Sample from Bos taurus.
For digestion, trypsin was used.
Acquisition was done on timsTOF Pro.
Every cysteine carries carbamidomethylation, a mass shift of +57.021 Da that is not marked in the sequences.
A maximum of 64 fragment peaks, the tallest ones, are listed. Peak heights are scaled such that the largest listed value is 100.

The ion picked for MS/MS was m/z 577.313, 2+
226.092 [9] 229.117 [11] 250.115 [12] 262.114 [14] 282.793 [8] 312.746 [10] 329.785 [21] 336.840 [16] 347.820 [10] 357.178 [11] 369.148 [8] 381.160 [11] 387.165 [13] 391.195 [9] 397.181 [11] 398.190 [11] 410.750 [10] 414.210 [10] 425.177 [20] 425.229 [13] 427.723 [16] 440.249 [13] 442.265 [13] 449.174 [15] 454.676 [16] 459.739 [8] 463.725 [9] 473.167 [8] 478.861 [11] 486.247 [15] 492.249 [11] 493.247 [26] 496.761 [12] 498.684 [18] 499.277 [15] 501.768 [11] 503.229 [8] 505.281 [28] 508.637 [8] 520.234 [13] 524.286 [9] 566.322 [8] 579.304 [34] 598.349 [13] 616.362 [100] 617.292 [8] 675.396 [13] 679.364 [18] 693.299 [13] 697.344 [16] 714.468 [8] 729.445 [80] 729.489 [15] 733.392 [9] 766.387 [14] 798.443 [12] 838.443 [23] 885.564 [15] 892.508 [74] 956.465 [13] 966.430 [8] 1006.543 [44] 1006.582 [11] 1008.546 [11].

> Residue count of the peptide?
Residues: 9.

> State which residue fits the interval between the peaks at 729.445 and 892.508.
Delta = 163.063; match: tyrosine (Y) (residue mass 163.063).

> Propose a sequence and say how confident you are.
FNYLLDQLK - 0.99

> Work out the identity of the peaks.
262.114 b2, 391.195 int. NYL, 397.181 a3, 425.177 b3, 486.247 y4-17, 598.349 y5-18, 616.362 y5, 729.445 y6, 766.387 b6, 892.508 y7, 1006.543 y8